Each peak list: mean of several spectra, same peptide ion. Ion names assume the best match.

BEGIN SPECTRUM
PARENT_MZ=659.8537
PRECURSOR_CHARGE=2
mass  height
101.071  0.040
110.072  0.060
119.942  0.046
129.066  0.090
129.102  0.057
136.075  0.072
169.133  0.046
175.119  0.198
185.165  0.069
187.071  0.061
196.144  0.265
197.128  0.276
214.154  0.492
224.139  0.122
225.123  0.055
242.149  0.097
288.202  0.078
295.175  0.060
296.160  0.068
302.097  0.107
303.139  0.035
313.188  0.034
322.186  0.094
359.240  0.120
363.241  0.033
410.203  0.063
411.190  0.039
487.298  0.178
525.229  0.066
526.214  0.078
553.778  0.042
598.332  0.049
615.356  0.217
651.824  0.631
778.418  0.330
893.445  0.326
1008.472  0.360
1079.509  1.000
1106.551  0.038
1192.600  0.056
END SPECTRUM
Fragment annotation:
m/z 175.12: y1
m/z 322.19: y2
m/z 1106.55: y9
m/z 553.78: y9²⁺
m/z 185.17: a2
Top hit: LVSIDEKPN[Deamidated]FR
Confidence: 90%
Molecular formula: C59H95N15O19
Monoisotopic mass: 1317.6929 Da
Intensity explained: 7%
Backbone bonds with an ion: 3 of 10
Protein match: Riboflavin synthase (ribC, P0AFU8)
Protein positions: 12-22

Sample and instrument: Organism: Escherichia coli. Method used for fragmentation: HCD.